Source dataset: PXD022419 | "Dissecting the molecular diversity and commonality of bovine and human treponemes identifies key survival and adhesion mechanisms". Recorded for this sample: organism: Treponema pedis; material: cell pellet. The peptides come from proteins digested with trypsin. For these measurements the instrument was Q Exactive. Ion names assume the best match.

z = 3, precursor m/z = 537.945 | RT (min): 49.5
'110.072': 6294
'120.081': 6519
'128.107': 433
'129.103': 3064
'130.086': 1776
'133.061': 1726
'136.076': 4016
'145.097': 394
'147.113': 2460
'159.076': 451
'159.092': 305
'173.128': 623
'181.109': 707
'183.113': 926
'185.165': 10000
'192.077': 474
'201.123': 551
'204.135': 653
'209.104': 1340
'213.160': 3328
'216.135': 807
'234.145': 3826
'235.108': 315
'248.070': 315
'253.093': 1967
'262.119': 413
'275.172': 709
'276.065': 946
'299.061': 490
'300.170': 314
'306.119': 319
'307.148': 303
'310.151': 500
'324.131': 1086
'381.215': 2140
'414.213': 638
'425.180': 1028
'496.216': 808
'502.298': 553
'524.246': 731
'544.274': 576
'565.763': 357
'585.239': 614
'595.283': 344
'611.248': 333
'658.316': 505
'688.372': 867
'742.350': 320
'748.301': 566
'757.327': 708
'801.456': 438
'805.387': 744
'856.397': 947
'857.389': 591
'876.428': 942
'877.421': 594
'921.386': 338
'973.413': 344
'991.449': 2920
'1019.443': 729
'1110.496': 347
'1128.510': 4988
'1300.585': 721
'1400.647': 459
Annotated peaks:
| m/z | ion |
|---|---|
| 147.11 | y1 |
| 234.15 | y2 |
| 381.22 | y3 |
| 544.27 | y4 |
| 658.32 | y5 |
| 805.39 | y6 |
| 876.43 | y7 |
| 991.45 | y8 |
| 1128.51 | y9 |
| 1300.59 | y11 |
| 213.16 | b2 |
| 129.10 | y1-H2O |
| 130.09 | y1-NH3 |
| 216.14 | y2-H2O |
| 1110.50 | y9-H2O |
| 185.17 | a2 |
| 173.13 | int. VT-CO |
| 181.11 | int. AH-CO |
| 183.11 | int. VT-H2O |
| 201.12 | int. VT |
| 209.10 | int. AH |
| 235.11 | int. FS |
| 253.09 | int. HD |
| 262.12 | int. FN |
| 310.15 | int. TAH |
| 324.13 | int. AHD |
| 425.18 | int. FNY |
| 496.22 | int. AFNY |
| 110.07 | immonium H |
| 120.08 | immonium F |
| 136.08 | immonium Y |
Assignment: VLVTAHDAFNYFSK (near certain)
PTMs: none
Monoisotopic mass: 1610.8093 Da
Protein: Zinc ABC transporter periplasmic zinc-binding protein (troA, S6A9A4)
Residues whose order the peaks leave open: V1-L2, T4-A5